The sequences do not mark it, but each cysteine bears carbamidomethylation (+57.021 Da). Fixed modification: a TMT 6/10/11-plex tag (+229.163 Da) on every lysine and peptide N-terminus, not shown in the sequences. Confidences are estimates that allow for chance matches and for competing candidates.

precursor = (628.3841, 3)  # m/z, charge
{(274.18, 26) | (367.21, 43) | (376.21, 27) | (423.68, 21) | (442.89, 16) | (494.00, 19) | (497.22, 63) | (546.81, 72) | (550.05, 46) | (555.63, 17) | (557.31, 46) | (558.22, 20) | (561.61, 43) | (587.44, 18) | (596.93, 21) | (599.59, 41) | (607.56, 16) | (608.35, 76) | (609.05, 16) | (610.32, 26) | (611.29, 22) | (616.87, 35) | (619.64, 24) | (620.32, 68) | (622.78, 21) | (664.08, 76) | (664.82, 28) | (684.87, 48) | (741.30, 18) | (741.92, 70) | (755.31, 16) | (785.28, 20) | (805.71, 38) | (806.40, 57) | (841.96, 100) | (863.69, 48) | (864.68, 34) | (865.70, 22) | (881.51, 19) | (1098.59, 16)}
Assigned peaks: 274.18 = y2; 442.89 = b4^2; 550.05 = y10^2 or b6^2; 557.31 = y5; 558.22 = y5+i; 587.44 = b1; 599.59 = b7^2; 622.78 = p-18^3; 664.08 = b8^2; 741.30 = b10^2; 785.28 = y7; 805.71 = b11^2; 881.51 = y8-17; 1098.59 = y10 or b6
Candidate sequences: {"KPTVTIVEPGEVR": "very strong"}
PTMs: only the fixed ones
Theoretical neutral mass: 1882.1293 Da
Explained intensity: 29%
Bond coverage: 7 of 12
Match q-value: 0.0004
Source protein: Tripartite motif-containing protein 29 (Trim29, Q8R2Q0)
Residues: 137-149
Order taken from the database: P2-V4, T5-I6, P9-G10, V12-R13

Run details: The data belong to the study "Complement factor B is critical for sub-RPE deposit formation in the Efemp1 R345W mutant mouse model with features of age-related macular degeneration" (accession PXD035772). Organism of origin: Mus musculus. The protein sample was treated with trypsin for digestion. Which instrument and fragmentation? Orbitrap Fusion Lumos and CID. MS2 resolution: low (0.5 m/z tolerance).